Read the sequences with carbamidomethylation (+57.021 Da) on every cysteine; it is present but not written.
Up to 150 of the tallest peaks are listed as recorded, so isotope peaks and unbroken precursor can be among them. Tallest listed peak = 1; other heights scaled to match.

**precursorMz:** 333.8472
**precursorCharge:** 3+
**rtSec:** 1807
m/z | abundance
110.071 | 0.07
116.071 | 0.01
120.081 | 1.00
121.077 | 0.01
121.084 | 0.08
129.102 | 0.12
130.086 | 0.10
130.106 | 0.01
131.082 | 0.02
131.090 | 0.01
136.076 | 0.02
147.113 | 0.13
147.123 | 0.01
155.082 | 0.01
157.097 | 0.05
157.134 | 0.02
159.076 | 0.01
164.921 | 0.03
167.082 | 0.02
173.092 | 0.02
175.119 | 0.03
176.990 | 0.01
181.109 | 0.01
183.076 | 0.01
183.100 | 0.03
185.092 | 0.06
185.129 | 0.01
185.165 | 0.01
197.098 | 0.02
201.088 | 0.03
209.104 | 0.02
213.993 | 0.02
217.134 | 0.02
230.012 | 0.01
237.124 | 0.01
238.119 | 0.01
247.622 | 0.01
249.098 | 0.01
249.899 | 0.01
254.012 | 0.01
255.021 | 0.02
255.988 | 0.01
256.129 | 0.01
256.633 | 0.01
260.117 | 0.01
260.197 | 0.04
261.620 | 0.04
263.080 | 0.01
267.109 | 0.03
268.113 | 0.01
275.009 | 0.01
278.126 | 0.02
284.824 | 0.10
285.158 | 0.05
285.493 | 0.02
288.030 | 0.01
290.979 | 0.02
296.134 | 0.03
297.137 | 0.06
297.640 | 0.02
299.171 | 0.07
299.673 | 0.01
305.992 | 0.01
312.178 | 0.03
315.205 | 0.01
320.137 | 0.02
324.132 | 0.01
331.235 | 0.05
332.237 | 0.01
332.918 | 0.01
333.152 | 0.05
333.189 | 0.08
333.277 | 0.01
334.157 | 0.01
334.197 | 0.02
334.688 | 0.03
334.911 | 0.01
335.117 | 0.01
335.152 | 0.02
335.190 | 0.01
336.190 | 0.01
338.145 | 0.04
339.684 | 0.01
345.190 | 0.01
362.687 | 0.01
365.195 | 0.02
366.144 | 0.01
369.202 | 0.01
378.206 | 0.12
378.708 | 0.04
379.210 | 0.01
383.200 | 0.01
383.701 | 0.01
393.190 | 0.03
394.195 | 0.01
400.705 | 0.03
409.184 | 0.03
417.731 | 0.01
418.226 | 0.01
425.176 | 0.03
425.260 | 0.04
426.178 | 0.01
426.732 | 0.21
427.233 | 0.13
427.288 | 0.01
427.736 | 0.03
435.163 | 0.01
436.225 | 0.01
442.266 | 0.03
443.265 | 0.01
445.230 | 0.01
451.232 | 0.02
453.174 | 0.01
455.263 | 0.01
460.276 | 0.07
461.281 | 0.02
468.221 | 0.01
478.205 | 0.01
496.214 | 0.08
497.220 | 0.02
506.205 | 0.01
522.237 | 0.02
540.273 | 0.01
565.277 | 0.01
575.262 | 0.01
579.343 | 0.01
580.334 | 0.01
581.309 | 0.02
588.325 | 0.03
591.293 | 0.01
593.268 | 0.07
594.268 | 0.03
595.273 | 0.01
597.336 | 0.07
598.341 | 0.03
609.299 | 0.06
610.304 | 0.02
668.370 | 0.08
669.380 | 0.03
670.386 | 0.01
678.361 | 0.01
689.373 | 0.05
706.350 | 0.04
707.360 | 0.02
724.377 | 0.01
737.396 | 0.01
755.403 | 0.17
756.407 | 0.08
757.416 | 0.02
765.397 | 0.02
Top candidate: FPSAHEALK
Estimated confidence: 99%
Other contenders: -
Modifications: none
Formula: C46H70N12O13
Monoisotopic mass: 998.5185 Da
Error: +1.2 ppm
Matched intensity: 73%
Bond coverage: 8 of 8
Source protein: Proline and serine-rich protein 2 (PROSER2, Q86WR7)
Precursor neutral mass: 998.520 Da
Order taken from the database: none
Interpreted peaks: F immonium = 120.081, y8++ = 426.732, y7 = 755.403, y1 = 147.113, y8++ M+1 = 427.233, y7++ = 378.206, y1-H2O = 129.102, y8+++ = 284.824, y1-NH3 = 130.086, y7 M+1 = 756.407, F immonium M+1 = 121.084, y6 = 668.370, int(PSAHEA) = 593.268, y5 = 597.336, y5++ = 299.171, y4 = 460.276, H immonium = 110.071, int(PS) = 185.092, int(PS-CO) = 157.097, y8+++ M+1 = 285.158, y3 = 331.235, y7++ M+1 = 378.708, y2 = 260.197, int(AHE) = 338.145, int(SAHE) = 425.176, y8++ M+2 = 427.736, int(HE) = 267.109, int(PSAHEA) M+1 = 594.268, y4-H2O = 442.266, int(SAH) = 296.134, int(EA) = 201.088, int(PSAH) = 393.190, y6 M+1 = 669.380, int(AHEA) = 409.184, y5 M+1 = 598.341, int(AH) = 209.104, int(EA-CO) = 173.092, a2 = 217.134, int(SA-CO) = 131.082, int(AL-CO) = 157.134, y7 M+2 = 757.416, int(HEAL) = 451.232, y8+++ M+2 = 285.493, int(PS-H2O) = 167.082, y4 M+1 = 461.281, int(SAH-H2O) = 278.126, int(AHE-H2O) = 320.137, y8-H2O++ = 417.731, int(PSA) = 256.129, int(SA) = 159.076, y3 M+1 = 332.237, int(PSA-H2O) = 238.119, y7-H2O = 737.396, y5++ M+1 = 299.673, y7-H2O++ = 369.202, y1-H2O M+1 = 130.106, int(SAHE) M+1 = 426.178, y7++ M+2 = 379.210, int(HE-H2O) = 249.098, int(AL) = 185.129, int(PSAH) M+1 = 394.195, int(PSAHEA) M+2 = 595.273, y6 M+2 = 670.386, int(AH-CO) = 181.109, int(HE) M+1 = 268.113, y1-NH3 M+1 = 131.090, int(EA-H2O) = 183.076

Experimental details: Species of origin: Homo sapiens. Acquired with HCD fragmentation.